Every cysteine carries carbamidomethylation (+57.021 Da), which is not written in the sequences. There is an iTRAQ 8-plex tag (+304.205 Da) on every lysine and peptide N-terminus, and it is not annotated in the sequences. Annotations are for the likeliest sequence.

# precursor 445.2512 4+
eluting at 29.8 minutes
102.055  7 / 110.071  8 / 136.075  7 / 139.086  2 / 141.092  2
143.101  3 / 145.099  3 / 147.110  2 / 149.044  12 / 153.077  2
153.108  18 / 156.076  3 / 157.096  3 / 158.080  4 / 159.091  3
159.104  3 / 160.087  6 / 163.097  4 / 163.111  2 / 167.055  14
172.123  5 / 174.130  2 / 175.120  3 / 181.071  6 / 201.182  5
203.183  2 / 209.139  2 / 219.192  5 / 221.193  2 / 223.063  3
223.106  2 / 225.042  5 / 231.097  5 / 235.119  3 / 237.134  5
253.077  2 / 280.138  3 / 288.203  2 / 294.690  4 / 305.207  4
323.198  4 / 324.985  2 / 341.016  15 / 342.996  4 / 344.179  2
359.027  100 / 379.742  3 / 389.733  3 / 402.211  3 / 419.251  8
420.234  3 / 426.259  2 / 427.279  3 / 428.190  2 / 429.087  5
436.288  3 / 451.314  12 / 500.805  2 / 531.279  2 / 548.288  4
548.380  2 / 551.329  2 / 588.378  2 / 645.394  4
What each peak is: 451.314 y1; 588.378 y2; 294.690 y2++; 645.394 y3; 323.198 y3++; 379.742 y4++; 436.288 y5++; 500.805 y6++; 551.329 y7++; 419.251 b1; 548.288 b2; 102.055 imm. E; 110.071 imm. H
Assignment: NEETELLGHK
Confidence in the match: secure
Not ruled out: nothing close
Chemical formula: C63[13C]14H128N20[15N]2O25
Cleavages seen: 9 of 9
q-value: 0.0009
Precursor neutral mass: 1776.976 Da

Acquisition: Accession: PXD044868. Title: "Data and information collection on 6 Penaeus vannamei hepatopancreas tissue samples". Organism: Penaeus vannamei. Experimental condition: material: hepatopancreas; treatment: white spot syndrome virus infection; time: 12 h post infection. The protease here was trypsin. The peptides were measured on Q Exactive HF.